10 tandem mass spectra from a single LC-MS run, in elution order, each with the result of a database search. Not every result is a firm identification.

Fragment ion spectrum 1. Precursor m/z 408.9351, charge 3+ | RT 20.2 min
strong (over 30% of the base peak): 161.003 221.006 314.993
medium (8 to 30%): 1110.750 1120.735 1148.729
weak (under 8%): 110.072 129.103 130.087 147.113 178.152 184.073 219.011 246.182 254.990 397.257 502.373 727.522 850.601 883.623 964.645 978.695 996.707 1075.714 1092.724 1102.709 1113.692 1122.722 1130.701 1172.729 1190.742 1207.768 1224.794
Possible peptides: {"NNLRPKKKVK": "90%"}
Monoisotopic mass: 1223.7826 Da; Intensity explained: 11%; Bonds covered: 7 of 9
Peak labels: y(1)-H2O+ at 129.103 | y(1)-NH3+ at 130.087 | y(1)+ at 147.113 | y(2)+ at 246.182 | y(4)+ at 502.373 | y(6)+ at 727.522 | y(7)+ at 883.623 | y(8)+ at 996.707 | y(9)+ at 1110.750 | parent+ at 1224.794

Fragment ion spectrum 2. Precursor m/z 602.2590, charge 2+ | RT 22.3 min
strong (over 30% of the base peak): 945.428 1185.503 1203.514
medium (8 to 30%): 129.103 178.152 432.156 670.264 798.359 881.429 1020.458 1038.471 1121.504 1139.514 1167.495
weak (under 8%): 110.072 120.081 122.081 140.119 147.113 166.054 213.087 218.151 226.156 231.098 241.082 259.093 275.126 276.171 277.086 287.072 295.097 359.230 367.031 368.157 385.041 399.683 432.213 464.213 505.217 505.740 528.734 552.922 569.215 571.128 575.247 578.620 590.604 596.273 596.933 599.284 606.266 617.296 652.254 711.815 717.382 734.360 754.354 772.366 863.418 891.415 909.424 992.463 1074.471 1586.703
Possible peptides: {"EEFKTHHEM(ox)": "99%"}
Monoisotopic mass: 1202.5026 Da; Intensity explained: 56%; Bonds covered: 8 of 8
Peak labels: immonium H at 110.072 | immonium F at 120.081 | y(1)+ at 166.054 | a(2)+ at 231.098 | b(2)-H2O+ at 241.082 | b(2)+ at 259.093 | y(2)-H2O+ at 277.086 | y(2)+ at 295.097 | y(3)-CH4SO+ at 368.157 | y(6)++ at 399.683 | y(3)+ at 432.156 | y(7)-H2O++ at 464.213 | y(4)-CH4SO+ at 505.217 | y(8)-H2O++ at 528.734 | y(4)+ at 569.215 | y(5)-CH4SO+ at 606.266 | b(5)-H2O+ at 617.296 | y(5)-H2O+ at 652.254 | y(5)+ at 670.264 | y(6)-CH4SO+ at 734.360 | b(6)-H2O+ at 754.354 | b(6)+ at 772.366 | y(6)+ at 798.359 | a(7)+ at 881.429 | b(7)-H2O+ at 891.415 | b(7)+ at 909.424 | y(7)+ at 945.428 | b(8)-H2O+ at 1020.458 | b(8)+ at 1038.471 | y(8)+ at 1074.471 | parent+ at 1203.514

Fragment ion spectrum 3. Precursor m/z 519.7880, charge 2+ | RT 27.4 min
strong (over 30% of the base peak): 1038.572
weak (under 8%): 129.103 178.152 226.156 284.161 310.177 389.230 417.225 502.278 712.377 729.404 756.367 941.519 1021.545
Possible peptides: {"RESISRPPP": "60%"}
Peak labels: y(3)+ at 310.177 | b(6)-NH3+ at 712.377 | b(6)+ at 729.404 | parent+ at 1038.572

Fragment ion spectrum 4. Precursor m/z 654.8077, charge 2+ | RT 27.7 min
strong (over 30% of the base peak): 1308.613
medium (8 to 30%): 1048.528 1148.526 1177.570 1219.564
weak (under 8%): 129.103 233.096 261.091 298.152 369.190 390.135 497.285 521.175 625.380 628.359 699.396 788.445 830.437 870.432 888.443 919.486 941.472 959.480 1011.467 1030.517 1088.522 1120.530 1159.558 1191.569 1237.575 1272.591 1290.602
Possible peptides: {"MEEMYKKAHAA": "99%"}
Monoisotopic mass: 1307.6002 Da; Intensity explained: 90%; Bonds covered: 10 of 10
Peak labels: a(2)+ at 233.096 | b(2)+ at 261.091 | y(3)+ at 298.152 | y(4)+ at 369.190 | b(3)+ at 390.135 | y(5)+ at 497.285 | b(4)+ at 521.175 | y(6)+ at 625.380 | y(7)+ at 788.445 | y(8)+ at 919.486 | b(8)+ at 1011.467 | y(9)-H2O+ at 1030.517 | y(9)+ at 1048.528 | a(9)+ at 1120.530 | b(9)+ at 1148.526 | y(10)-H2O+ at 1159.558 | y(10)+ at 1177.570 | a(10)+ at 1191.569 | b(10)+ at 1219.564 | parent+ at 1308.613

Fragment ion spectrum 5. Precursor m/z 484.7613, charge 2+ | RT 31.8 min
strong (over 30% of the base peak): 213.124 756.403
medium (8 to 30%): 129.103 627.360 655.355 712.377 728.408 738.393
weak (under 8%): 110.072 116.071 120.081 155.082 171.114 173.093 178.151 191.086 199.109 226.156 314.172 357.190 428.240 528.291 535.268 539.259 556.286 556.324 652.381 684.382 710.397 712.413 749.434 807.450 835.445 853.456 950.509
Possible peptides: {"AERQAVTPP": "99%"}
Monoisotopic mass: 967.5087 Da; Intensity explained: 80%; Bonds covered: 5 of 8
Peak labels: y(1)+ at 116.071 | int(AV) at 171.114 | a(2)+ at 173.093 | int(TP) at 199.109 | y(2)+ at 213.124 | y(3)+ at 314.172 | b(3)+ at 357.190 | a(5)+ at 528.291 | b(5)-NH3+ at 539.259 | b(5)+ at 556.286 | a(6)+ at 627.360 | b(6)+ at 655.355 | a(7)+ at 728.408 | b(7)-H2O+ at 738.393 | b(7)+ at 756.403 | b(8)-H2O+ at 835.445 | b(8)+ at 853.456

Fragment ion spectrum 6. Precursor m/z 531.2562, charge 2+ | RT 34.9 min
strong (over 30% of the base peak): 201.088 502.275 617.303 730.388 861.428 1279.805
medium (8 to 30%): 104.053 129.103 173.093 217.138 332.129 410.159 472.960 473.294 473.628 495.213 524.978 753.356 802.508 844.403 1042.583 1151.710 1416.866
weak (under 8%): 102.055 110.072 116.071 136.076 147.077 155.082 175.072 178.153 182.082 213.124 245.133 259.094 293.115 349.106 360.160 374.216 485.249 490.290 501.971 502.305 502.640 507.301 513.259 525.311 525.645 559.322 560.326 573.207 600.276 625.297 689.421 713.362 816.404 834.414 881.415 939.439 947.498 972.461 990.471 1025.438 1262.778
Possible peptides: {"AEMLDQRQA": "99%"}
Monoisotopic mass: 1060.4971 Da; Intensity explained: 54%; Bonds covered: 8 of 8
Peak labels: immonium E at 102.055 | immonium M at 104.053 | a(2)+ at 173.093 | b(2)+ at 201.088 | int(ML-CO) at 217.138 | int(ML) at 245.133 | b(3)+ at 332.129 | int(MLD) at 360.160 | y(3)+ at 374.216 | y(4)-NH3+ at 485.249 | y(4)+ at 502.275 | y(5)-NH3+ at 600.276 | y(5)+ at 617.303 | y(6)-NH3+ at 713.362 | y(6)+ at 730.388 | a(7)+ at 816.404 | b(7)+ at 844.403 | y(7)+ at 861.428 | b(8)+ at 972.461 | y(8)+ at 990.471

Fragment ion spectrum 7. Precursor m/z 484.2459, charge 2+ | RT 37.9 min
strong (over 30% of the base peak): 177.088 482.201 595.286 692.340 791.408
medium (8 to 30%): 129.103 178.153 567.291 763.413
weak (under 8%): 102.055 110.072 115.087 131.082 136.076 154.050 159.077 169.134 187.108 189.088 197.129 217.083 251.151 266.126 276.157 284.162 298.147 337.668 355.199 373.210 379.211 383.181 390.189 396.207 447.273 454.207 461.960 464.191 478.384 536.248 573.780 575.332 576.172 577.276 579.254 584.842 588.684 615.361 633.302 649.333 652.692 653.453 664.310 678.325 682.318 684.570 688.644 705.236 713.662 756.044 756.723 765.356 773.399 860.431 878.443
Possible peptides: {"SEQHIPVSA": "99%"}
Monoisotopic mass: 966.4771 Da; Intensity explained: 83%; Bonds covered: 6 of 8
Peak labels: immonium E at 102.055 | immonium H at 110.072 | y(2)-H2O+ at 159.077 | int(PV-CO) at 169.134 | y(2)+ at 177.088 | int(VS) at 187.108 | a(2)+ at 189.088 | int(PV) at 197.129 | b(2)+ at 217.083 | int(HI) at 251.151 | int(QH) at 266.126 | y(3)+ at 276.157 | int(PVS) at 284.162 | b(5)++ at 298.147 | b(6)-H2O++ at 337.668 | y(4)-H2O+ at 355.199 | y(4)+ at 373.210 | int(QHI) at 379.211 | b(7)++ at 396.207 | int(HIPV) at 447.273 | a(4)+ at 454.207 | b(4)-H2O+ at 464.191 | b(4)+ at 482.201 | a(5)+ at 567.291 | b(5)-H2O+ at 577.276 | b(5)+ at 595.286 | b(6)+ at 692.340 | a(7)+ at 763.413 | b(7)-H2O+ at 773.399 | b(7)+ at 791.408 | b(8)-H2O+ at 860.431 | b(8)+ at 878.443

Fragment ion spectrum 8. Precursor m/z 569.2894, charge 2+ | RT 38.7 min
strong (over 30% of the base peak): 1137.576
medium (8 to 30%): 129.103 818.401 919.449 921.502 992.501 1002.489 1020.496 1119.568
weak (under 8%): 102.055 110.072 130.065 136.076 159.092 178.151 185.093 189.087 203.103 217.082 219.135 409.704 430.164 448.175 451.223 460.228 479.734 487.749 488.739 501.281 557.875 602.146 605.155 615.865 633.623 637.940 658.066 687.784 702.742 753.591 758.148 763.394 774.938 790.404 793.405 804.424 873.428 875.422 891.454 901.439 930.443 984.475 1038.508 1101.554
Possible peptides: {"SEKRMWTTV": "99%"}
Monoisotopic mass: 1136.5648 Da; Intensity explained: 69%; Bonds covered: 6 of 8
Peak labels: immonium E at 102.055 | immonium W at 159.092 | a(2)+ at 189.087 | b(2)+ at 217.082 | y(2)+ at 219.135 | b(6)++ at 409.704 | b(7)-H2O++ at 451.223 | b(7)++ at 460.228 | b(4)+ at 501.281 | a(6)+ at 790.404 | y(6)+ at 793.405 | b(6)+ at 818.401 | a(7)+ at 891.454 | b(7)-H2O+ at 901.439 | b(7)+ at 919.449 | y(7)+ at 921.502 | a(8)+ at 992.501 | b(8)-H2O+ at 1002.489 | b(8)+ at 1020.496 | parent+ at 1137.576

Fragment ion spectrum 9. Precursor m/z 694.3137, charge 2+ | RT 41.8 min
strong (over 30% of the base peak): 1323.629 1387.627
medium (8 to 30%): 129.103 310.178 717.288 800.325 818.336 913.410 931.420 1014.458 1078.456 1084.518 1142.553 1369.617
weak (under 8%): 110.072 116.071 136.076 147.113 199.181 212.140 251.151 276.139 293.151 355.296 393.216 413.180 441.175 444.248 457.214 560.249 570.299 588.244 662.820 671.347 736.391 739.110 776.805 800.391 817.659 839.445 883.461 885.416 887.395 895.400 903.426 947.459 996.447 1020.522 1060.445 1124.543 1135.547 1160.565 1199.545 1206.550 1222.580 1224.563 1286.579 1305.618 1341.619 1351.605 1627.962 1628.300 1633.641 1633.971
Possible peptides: {"TSDHFETIM(ox)KY": "99%"}
Monoisotopic mass: 1386.6126 Da; Intensity explained: 70%; Bonds covered: 10 of 10
Peak labels: immonium H at 110.072 | immonium Y at 136.076 | y(2)-NH3+ at 293.151 | y(2)+ at 310.178 | y(3)-CH4SO+ at 393.216 | a(4)+ at 413.180 | b(4)+ at 441.175 | y(3)+ at 457.214 | a(5)+ at 560.249 | y(4)+ at 570.299 | b(5)+ at 588.244 | y(5)+ at 671.347 | b(6)+ at 717.288 | y(6)-CH4SO+ at 736.391 | b(7)-H2O+ at 800.325 | y(6)+ at 800.391 | b(7)+ at 818.336 | y(7)-CH4SO+ at 883.461 | a(8)+ at 903.426 | b(8)-H2O+ at 913.410 | b(8)+ at 931.420 | y(7)+ at 947.459 | b(9)-CH4SO+ at 1014.458 | y(8)-CH4SO+ at 1020.522 | b(9)-H2O+ at 1060.445 | b(9)+ at 1078.456 | y(8)+ at 1084.518 | y(9)-CH4SO+ at 1135.547 | b(10)-CH4SO+ at 1142.553 | y(9)+ at 1199.545 | b(10)+ at 1206.550 | y(10)-CH4SO+ at 1222.580 | y(10)+ at 1286.579 | parent+ at 1387.627

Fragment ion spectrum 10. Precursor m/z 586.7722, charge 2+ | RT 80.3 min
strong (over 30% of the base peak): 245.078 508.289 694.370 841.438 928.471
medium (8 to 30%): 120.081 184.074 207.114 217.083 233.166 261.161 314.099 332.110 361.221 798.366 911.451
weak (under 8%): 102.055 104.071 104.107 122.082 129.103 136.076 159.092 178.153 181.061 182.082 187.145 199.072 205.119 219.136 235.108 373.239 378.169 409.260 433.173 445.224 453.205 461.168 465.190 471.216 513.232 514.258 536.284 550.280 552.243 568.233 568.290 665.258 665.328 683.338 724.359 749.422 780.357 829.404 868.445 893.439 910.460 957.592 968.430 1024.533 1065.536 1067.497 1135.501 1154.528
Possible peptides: {"DESFWFRSV": "99%"}
Monoisotopic mass: 1171.5298 Da; Intensity explained: 71%; Bonds covered: 6 of 8
Peak labels: immonium E at 102.055 | immonium F at 120.081 | immonium W at 159.092 | y(2)+ at 205.119 | int(SF-CO) at 207.114 | a(2)+ at 217.083 | int(SF) at 235.108 | b(2)+ at 245.078 | b(3)-H2O+ at 314.099 | b(3)+ at 332.110 | y(3)+ at 361.221 | b(4)-H2O+ at 461.168 | y(4)+ at 508.289 | b(5)+ at 665.258 | y(5)+ at 694.370 | y(6)+ at 841.438 | y(7)-H2O+ at 910.460 | y(7)-NH3+ at 911.451 | y(7)+ at 928.471 | b(7)+ at 968.430

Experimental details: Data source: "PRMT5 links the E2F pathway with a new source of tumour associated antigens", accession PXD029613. Sample organism: Homo sapiens. The peptides were not produced by a protease digestion step. Instrument | Orbitrap Fusion Lumos.